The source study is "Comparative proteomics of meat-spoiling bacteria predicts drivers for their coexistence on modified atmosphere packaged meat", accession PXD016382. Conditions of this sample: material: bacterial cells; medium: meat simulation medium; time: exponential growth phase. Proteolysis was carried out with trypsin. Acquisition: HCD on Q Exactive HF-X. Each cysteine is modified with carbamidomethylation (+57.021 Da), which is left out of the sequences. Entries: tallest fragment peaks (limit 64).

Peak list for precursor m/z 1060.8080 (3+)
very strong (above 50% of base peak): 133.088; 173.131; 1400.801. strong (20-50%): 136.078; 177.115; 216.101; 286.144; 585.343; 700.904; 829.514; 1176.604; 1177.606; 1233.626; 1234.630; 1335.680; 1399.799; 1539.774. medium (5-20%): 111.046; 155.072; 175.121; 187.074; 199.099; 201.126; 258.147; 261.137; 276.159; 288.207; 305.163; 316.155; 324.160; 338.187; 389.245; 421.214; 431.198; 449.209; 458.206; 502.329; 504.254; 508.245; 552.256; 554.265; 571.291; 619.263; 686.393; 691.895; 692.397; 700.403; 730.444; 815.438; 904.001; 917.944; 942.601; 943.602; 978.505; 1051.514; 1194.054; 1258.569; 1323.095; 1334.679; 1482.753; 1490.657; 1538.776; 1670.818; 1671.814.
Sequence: TVDGYEEGYQENWVEDHGDYLTLEYR
Posterior probability: 90%
Modified residues: none
Chemical formula: C141H194N34O51
Monoisotopic mass: 3179.3632 Da
Precursor mass error: +12.2 ppm
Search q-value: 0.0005
From protein: Uncharacterized protein (CKN69_07385, A0A2R8A3B3)
Ions assigned:
- Imm-Y, 136.078
- a(2), 173.131
- y(1), 175.121
- b(2), 201.126
- b(3), 316.155
- y(2), 338.187
- y(19)(2+), 1194.054
- y(20)(2+), 1258.569
- y(21)(2+), 1323.095
- y(24)(2+), 1490.657